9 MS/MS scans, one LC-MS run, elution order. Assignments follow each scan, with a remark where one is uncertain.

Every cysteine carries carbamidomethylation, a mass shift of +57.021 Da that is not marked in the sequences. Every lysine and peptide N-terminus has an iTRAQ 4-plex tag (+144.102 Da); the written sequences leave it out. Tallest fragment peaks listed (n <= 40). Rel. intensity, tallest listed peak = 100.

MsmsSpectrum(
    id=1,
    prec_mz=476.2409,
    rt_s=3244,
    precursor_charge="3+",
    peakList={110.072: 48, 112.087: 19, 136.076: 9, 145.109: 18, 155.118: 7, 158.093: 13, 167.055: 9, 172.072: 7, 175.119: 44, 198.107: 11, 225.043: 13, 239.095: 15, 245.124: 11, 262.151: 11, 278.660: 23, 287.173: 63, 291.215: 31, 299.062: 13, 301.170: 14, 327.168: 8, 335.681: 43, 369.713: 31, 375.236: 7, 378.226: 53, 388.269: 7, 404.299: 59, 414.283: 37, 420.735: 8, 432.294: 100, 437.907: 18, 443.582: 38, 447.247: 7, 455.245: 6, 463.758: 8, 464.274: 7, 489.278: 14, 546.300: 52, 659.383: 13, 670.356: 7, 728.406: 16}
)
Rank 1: RYHS[Phospho]LGNISR, very strong
Chemical formula: C55[13C]3H96N20[15N]O19P; Precursor mass error: +0.6 ppm; Bonds covered: 8 of 9; Observed mass: 1425.701 Da
Assigned peaks: [(110.072, "imm H"), (112.087, "imm R-NH3"), (136.076, "imm Y"), (145.109, "whole tag"), (158.093, "y1-NH3"), (175.119, "y1"), (245.124, "y2-NH3"), (262.151, "y2"), (301.170, "b3++"), (335.681, "b4-H3PO4++"), (375.236, "y3"), (420.735, "b6-H3PO4++"), (443.582, "prec-H3PO4+++"), (447.247, "b2-NH3"), (464.274, "b2"), (489.278, "y4"), (546.300, "y5"), (659.383, "y6"), (670.356, "b4-H3PO4"), (728.406, "y7-H3PO4")]

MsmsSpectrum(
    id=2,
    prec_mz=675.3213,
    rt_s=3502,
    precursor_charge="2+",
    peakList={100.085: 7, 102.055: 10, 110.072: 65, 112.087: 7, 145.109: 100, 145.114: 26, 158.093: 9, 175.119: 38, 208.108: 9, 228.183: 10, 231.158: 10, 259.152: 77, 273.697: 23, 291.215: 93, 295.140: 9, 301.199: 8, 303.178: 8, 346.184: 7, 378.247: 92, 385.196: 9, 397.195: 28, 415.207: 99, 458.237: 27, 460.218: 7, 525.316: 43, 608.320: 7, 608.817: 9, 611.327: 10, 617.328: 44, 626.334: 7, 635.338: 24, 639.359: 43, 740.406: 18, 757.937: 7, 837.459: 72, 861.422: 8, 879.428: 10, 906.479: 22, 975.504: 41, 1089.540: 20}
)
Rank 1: NSS[Phospho]PTNFSK, very strong
Chemical formula: C49[13C]6H89N14[15N]2O21P; Precursor mass error: +0.9 ppm; Bonds covered: 8 of 8; Observed mass: 1348.628 Da
Assigned peaks: [(145.109, "whole tag"), (231.158, "a1"), (259.152, "b1"), (291.215, "y1"), (346.184, "b2"), (378.247, "y2"), (415.207, "b3-H3PO4"), (460.218, "internal-PTNF"), (525.316, "y3"), (626.334, "prec-H3PO4++"), (639.359, "y4"), (740.406, "y5"), (837.459, "y6"), (906.479, "y7-H3PO4")]

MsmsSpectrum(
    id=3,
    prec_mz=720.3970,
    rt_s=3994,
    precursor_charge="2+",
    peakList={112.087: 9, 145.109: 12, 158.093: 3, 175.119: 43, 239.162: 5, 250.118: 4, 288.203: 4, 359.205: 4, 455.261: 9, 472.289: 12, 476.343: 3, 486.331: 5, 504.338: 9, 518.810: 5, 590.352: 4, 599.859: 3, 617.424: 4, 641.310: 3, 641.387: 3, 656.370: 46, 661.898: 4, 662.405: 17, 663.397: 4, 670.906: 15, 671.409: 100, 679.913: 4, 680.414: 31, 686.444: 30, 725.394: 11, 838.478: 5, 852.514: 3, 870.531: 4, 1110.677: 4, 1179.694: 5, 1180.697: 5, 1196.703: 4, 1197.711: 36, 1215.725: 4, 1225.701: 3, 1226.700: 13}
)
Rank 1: SKLS[Phospho]PSPSLR, very strong
Chemical formula: C54[13C]6H107N16[15N]2O20P; Precursor mass error: +0.4 ppm; Bonds covered: 6 of 9; Observed mass: 1438.779 Da
Assigned peaks: [(112.087, "imm R-NH3"), (145.109, "whole tag"), (158.093, "y1-NH3"), (175.119, "y1"), (288.203, "y2"), (455.261, "y4-NH3"), (472.289, "y4"), (476.343, "a2"), (486.331, "b2-H2O"), (504.338, "b2"), (617.424, "b3"), (656.370, "y6"), (671.409, "prec-H3PO4++"), (686.444, "b4-H3PO4"), (725.394, "y7-H3PO4"), (838.478, "y8-H3PO4"), (870.531, "b6-H3PO4"), (1110.677, "y9-H3PO4")]

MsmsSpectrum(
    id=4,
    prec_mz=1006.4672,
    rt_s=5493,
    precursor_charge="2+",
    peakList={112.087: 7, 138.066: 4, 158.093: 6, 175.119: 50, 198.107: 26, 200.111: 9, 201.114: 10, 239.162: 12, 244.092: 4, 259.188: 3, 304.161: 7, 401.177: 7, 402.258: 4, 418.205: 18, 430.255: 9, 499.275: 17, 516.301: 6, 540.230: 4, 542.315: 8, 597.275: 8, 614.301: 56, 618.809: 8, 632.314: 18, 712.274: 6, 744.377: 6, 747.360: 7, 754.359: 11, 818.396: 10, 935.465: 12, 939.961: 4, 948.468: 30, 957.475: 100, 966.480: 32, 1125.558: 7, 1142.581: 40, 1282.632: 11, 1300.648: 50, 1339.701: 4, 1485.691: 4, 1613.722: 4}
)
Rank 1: RES[Phospho]DGTPGGLASLENER, very strong
Chemical formula: C75[13C]3H131N25[15N]O34P; Precursor mass error: +3.4 ppm; Bonds covered: 8 of 16; Observed mass: 2010.920 Da
Assigned peaks: [(112.087, "imm R-NH3"), (158.093, "y1-NH3"), (175.119, "y1"), (244.092, "internal-EN"), (304.161, "y2"), (401.177, "y3-NH3"), (402.258, "a2"), (418.205, "y3"), (430.255, "b2"), (499.275, "b3-H3PO4"), (614.301, "b4-H3PO4"), (712.274, "b4"), (747.360, "y6"), (818.396, "y7"), (957.475, "prec-H3PO4++"), (1125.558, "y11-NH3"), (1142.581, "y11"), (1282.632, "y13-H2O"), (1300.648, "y13"), (1613.722, "y16-H3PO4")]

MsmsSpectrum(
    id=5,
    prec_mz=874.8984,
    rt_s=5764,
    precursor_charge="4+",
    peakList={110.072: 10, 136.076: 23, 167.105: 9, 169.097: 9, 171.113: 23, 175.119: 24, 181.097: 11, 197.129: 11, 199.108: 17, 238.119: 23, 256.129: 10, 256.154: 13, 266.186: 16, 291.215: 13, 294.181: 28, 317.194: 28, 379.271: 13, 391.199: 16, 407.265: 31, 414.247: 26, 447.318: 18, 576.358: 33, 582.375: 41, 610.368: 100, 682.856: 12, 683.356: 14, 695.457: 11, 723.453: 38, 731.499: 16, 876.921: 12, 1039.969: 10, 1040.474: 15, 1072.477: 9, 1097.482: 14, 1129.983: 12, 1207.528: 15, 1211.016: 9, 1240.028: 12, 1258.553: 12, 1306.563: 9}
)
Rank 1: TAPPVLPTGYDSEEEEESRPM[Oxidation]S[Phospho]YDEKR, very weak; TAPPVLPTGYDS[Phospho]EEEEESRPM[Oxidation]SYDEKR, very weak; TAPPVLPTGYDSEEEEES[Phospho]RPM[Oxidation]SYDEKR, very weak
Localization is not certain.
Observed mass: 3495.564 Da
Assigned peaks for the first candidate: [(136.076, "imm Y"), (175.119, "y1"), (238.119, "internal-PTG-H2O"), (256.129, "internal-PTG"), (294.181, "internal-PPV"), (317.194, "b2"), (407.265, "internal-PPVL"), (414.247, "b3"), (447.318, "y2"), (576.358, "y3"), (582.375, "a5"), (610.368, "b5"), (695.457, "a6"), (723.453, "b6"), (1211.016, "y18-H3PO4++")]

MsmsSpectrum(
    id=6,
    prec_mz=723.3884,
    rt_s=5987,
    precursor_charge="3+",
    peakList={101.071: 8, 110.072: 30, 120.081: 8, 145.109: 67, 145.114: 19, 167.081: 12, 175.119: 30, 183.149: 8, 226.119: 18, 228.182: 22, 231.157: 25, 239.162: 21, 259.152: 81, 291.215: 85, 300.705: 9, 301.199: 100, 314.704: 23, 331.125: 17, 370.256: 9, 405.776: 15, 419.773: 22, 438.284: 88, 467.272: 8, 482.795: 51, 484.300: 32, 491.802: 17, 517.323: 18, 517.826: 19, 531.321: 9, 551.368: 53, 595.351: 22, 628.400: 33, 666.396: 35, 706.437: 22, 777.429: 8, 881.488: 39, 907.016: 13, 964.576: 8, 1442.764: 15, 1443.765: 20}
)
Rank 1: NPKPLGS[Phospho]PQSQDLFK, very strong
Chemical formula: C86[13C]9H155N23[15N]3O29P; Precursor mass error: +1.4 ppm; Bonds covered: 8 of 14; Observed mass: 2167.143 Da
Assigned peaks: [(101.071, "imm Q"), (120.081, "imm F"), (145.109, "whole tag"), (226.119, "internal-PQ"), (231.157, "a1"), (259.152, "b1"), (291.215, "y1"), (314.704, "b3++"), (331.125, "internal-SQD"), (370.256, "internal-PK"), (419.773, "b5++"), (438.284, "y2"), (482.795, "b7-H3PO4++"), (531.321, "b8-H3PO4++"), (551.368, "y3"), (595.351, "b9-H3PO4++"), (628.400, "b3"), (666.396, "y4"), (777.429, "y5-NH3"), (881.488, "y6"), (964.576, "b7-H3PO4"), (1442.764, "y12-H3PO4"), (1443.765, "y12-H3PO4 iso1")]

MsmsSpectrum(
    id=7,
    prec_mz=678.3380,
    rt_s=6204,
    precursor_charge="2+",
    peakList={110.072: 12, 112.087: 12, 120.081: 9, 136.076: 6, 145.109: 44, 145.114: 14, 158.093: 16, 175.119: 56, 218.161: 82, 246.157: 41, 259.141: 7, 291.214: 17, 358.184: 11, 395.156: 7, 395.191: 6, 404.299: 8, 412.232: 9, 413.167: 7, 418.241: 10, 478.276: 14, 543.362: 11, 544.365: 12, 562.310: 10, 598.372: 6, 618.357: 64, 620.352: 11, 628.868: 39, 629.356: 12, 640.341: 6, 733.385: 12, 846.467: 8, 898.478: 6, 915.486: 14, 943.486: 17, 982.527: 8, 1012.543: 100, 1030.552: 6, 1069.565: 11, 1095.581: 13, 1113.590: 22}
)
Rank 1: TPS[Phospho]LDSIAATR, very strong
Chemical formula: C51[13C]3H95N15[15N]O22P; Precursor mass error: -0.1 ppm; Bonds covered: 6 of 10; Observed mass: 1354.661 Da
Assigned peaks: [(112.087, "imm R-NH3"), (145.109, "whole tag"), (158.093, "y1-NH3"), (175.119, "y1"), (218.161, "a1"), (246.157, "b1"), (259.141, "y2-NH3"), (412.232, "b3-H3PO4"), (418.241, "y4"), (618.357, "y6"), (629.356, "prec-H3PO4++"), (640.341, "b5-H3PO4"), (733.385, "y7"), (846.467, "y8"), (915.486, "y9-H3PO4"), (982.527, "b9-H3PO4"), (1012.543, "y10-H3PO4")]

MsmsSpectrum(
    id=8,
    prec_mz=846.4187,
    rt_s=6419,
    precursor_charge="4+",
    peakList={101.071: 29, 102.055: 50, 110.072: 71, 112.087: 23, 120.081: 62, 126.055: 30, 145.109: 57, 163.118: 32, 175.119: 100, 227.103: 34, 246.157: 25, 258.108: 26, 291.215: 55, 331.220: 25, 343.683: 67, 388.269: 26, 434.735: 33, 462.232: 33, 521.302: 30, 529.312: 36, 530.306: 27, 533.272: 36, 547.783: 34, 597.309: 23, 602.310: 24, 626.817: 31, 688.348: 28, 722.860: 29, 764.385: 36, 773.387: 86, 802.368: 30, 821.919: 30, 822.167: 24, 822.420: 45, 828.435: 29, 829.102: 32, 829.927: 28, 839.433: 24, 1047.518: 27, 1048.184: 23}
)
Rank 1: TSEAGPDKETASTLVQEASPELS[Phospho]PEERR, strong
Chemical formula: C132[13C]6H229N38[15N]2O56P; Precursor mass error: +8.2 ppm; Bonds covered: 9 of 27; Observed mass: 3381.646 Da
Assigned peaks: [(101.071, "imm Q"), (102.055, "imm E"), (112.087, "imm R-NH3"), (145.109, "whole tag"), (175.119, "y1"), (227.103, "internal-PE"), (246.157, "b1"), (258.108, "internal-QE"), (331.220, "y2"), (343.683, "y5++"), (434.735, "y7-H3PO4++"), (462.232, "b3"), (533.272, "b4"), (547.783, "y9-H3PO4++"), (602.310, "b9++"), (626.817, "y11-H3PO4++"), (688.348, "b11++"), (722.860, "b12-H2O++"), (773.387, "b13-H2O++"), (802.368, "b7"), (821.919, "prec-H3PO4++++"), (822.167, "prec-H3PO4++++ iso1"), (822.420, "prec-H3PO4++++ iso2"), (829.927, "b14-H2O++")]

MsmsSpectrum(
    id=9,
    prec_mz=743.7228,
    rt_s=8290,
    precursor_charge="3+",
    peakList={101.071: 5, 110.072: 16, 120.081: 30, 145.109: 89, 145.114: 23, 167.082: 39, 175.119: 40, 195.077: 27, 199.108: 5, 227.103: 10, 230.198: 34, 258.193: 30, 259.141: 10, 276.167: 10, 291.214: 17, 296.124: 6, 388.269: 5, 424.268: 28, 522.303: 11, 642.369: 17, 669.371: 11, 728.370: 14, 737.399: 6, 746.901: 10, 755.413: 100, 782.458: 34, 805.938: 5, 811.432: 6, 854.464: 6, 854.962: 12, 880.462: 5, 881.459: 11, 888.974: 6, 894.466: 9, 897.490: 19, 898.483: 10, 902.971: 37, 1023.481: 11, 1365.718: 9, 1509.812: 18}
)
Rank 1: LPS[Phospho]PTPENKDLFFVTR, very strong
Chemical formula: C94[13C]6H158N23[15N]2O30P; Precursor mass error: -0.9 ppm; Bonds covered: 11 of 15; Observed mass: 2228.147 Da
Assigned peaks: [(120.081, "imm F"), (145.109, "whole tag"), (175.119, "y1"), (199.108, "internal-PT"), (227.103, "internal-PE"), (230.198, "a1"), (258.193, "b1"), (259.141, "y2-NH3"), (276.167, "y2"), (424.268, "b3-H3PO4"), (522.303, "y4"), (642.369, "y9++"), (669.371, "y5"), (728.370, "internal-PENKD"), (746.901, "y11-NH3++"), (755.413, "y11++"), (782.458, "y6"), (805.938, "y12++"), (854.464, "y13++"), (854.962, "y13++ iso1"), (880.462, "y7-NH3"), (888.974, "y14-H3PO4++"), (897.490, "y7"), (1509.812, "y11")]

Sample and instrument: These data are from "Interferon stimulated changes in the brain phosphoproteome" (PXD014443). Origin (species): Mus musculus. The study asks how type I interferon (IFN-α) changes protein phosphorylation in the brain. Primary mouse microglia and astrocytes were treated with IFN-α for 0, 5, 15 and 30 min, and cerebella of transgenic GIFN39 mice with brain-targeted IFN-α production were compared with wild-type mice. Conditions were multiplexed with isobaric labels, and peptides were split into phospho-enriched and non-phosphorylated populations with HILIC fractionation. Experimental condition: material: primary astrocytes; extract: singly phosphorylated peptides; fraction: 2. Protease for the digest: trypsin. The instrument was Q Exactive.